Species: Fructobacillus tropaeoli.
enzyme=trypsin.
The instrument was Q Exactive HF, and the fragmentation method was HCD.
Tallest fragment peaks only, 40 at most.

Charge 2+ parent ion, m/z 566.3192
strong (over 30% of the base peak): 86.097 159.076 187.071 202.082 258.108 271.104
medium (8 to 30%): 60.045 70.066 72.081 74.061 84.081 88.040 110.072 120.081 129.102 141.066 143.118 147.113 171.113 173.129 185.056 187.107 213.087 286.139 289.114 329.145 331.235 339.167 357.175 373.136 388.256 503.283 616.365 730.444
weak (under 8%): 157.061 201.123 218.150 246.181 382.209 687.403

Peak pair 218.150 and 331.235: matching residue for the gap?
The difference is 113.085, which corresponds to leucine or isoleucine (L/I), residue mass 113.084.

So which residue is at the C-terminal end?
Lysine [K].

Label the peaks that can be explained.
60.045 = a1; 84.081 = immonium K-NH3; 86.097 = immonium L/I; 129.102 = y1-H2O; 147.113 = y1; 185.056 = b2-NH3; 201.123 = y2-NH3; 202.082 = b2; 218.150 = y2; 271.104 = b3-H2O; 289.114 = b3; 331.235 = y3; 730.444 = y8

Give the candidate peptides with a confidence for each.
SNSIGAASILAK
ID confidence: 0.90

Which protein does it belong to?
Ribonuclease HII (rnhB, A0ABM9MSV9), residues 188 to 199.